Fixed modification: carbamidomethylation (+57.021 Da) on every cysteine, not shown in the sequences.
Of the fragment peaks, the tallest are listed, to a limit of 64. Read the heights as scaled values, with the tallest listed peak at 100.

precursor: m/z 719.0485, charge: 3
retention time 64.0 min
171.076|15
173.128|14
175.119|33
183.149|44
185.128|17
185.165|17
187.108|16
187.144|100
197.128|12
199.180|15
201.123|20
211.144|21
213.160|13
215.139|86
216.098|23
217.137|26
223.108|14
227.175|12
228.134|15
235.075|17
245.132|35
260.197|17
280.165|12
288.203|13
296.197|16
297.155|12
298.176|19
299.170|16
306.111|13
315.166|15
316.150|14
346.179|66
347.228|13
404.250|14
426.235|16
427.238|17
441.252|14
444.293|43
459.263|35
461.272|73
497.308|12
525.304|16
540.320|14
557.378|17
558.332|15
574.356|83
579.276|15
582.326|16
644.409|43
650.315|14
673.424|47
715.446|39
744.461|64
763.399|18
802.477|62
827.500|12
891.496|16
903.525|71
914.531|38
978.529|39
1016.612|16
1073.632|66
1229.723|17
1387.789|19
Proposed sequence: YSTNLALLSDVSM(+15.99)AVLGGSLK [99%]
Mods: oxidation on M13
Theoretical neutral mass: 2154.1242 Da
Precursor mass error: -0.3 ppm
Cleavages seen: 12 of 20
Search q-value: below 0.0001
Organism: Aliivibrio salmonicida
Peak annotations:
- a2, 223.108
- int. LGG, 228.134
- y2, 260.197
- int. NLA, 299.170
- int. SM(+15.99)A, 306.111
- int. LGGS, 315.166
- int. LSD, 316.150
- y3, 347.228
- y4, 404.250
- y5, 461.272
- y6, 574.356
- b5, 579.276
- b6, 650.315
- y7, 673.424
- y8, 744.461
- b7, 763.399
- y9-CH4SO, 827.500
- y9, 891.496
- y10-CH4SO, 914.531
- y10, 978.529
Another precursor seems to contribute: TIMLVPISAGVGLTSASLGVLR/3 at m/z 719.09, with y1 175.119, b2 215.139, y2 288.203, b3 346.179, y4 444.293, b4 459.263, y5 557.378, b5 558.332, y6 644.409, y7 715.446, y8 802.477, y9 903.525, y10 1016.612, y11 1073.632, y13 1229.723, y15 1387.789

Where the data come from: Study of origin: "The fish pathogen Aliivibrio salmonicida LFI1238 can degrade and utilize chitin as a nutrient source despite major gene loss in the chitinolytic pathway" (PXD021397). The sample was obtained from Aliivibrio salmonicida LFI1238. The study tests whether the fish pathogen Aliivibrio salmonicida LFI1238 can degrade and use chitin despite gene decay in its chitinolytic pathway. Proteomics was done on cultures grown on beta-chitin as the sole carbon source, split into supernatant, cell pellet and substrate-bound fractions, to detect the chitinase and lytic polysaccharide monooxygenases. Conditions of this sample: strain: LFI1238; medium: minimal medium with 1% beta-chitin as sole carbon source; time: mid-exponential phase. For digestion, trypsin was used. MS/MS on Q Exactive, fragmentation by HCD.